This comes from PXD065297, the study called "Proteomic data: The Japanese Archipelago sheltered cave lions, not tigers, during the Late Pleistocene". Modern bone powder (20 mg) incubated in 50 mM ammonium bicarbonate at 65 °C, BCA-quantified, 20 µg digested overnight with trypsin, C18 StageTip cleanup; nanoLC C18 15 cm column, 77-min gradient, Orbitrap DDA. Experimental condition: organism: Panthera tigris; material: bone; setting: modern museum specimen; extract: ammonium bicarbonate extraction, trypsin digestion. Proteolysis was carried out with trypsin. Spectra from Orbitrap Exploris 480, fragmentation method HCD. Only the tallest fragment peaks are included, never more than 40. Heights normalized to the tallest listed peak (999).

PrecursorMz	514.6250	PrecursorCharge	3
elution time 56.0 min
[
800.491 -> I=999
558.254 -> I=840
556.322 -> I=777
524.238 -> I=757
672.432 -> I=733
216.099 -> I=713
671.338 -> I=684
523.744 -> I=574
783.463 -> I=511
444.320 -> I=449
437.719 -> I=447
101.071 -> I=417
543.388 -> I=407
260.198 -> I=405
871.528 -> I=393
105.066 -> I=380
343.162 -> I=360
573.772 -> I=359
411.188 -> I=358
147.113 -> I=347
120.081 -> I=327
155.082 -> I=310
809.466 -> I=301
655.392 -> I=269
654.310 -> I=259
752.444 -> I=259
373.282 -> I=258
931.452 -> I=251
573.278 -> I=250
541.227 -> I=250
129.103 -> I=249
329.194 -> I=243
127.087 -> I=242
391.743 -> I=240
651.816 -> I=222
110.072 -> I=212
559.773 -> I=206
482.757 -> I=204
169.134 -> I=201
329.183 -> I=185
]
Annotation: 147.113: y1; 260.198: y2; 373.282: y3; 444.320: y4; 543.388: y5; 672.432: y6; 800.491: y7; 871.528: y8; 216.099: b2; 329.183: b3; 558.254: b5; 671.338: b6; 129.103: y1-H2O; 783.463: y7-NH3; 391.743: y7-H2O²⁺; 541.227: b5-NH3; 654.310: b6-NH3; 343.162: internal LDN; 101.071: Imm-Q
Possible identities: {"SQLDNLAQEVALLK": 0.99}
Theoretical neutral mass: 1540.8461 Da
Share of listed intensity explained: 55%
Bonds covered: 11 of 13
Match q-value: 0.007
Measured neutral mass: 1540.853 Da